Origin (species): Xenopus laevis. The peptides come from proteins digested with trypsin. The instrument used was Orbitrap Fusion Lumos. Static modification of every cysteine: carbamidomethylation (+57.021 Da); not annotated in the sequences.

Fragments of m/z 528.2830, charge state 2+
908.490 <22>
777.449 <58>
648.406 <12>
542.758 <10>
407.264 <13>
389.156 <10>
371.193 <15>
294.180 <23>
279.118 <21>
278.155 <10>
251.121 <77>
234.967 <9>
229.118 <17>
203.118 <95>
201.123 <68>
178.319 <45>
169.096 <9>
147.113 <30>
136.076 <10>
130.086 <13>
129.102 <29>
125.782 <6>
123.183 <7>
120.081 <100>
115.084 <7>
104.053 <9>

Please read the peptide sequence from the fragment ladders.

Charge 2+ and m/z 528.2830 put the neutral mass of the precursor at 1054.551 Da.

The y series is read from the C-terminus and starts from water plus a proton (19.018):
y1 147.113: +128.095 = K
y2 294.180: +147.067 = F
y3 407.264: +113.084 = L/I
y5 648.406: +241.142 = perhaps L/I + Q (order unknown)
y6 777.449: +129.043 = E
y7 908.490: +131.041 = M
Subtract the last y ion from the whole peptide (MH+): 147.07 = F

Combined: FME{241.142}LFK. These steps give only the mass of each gap. Any L could be I.

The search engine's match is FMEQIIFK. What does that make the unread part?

QI weighs 241.143, for the gap of 241.142.
Its calculated mass is 1054.552 Da, and the precursor gives 1054.551.

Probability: 0.99
Annotated peaks:
147.113	y1
294.180	y2
407.264	y3
648.406	y5
777.449	y6
908.490	y7
279.118	b2
129.102	y1-H2O
130.086	y1-NH3
251.121	a2
371.193	internal EQI
104.053	Imm-M
120.081	Imm-F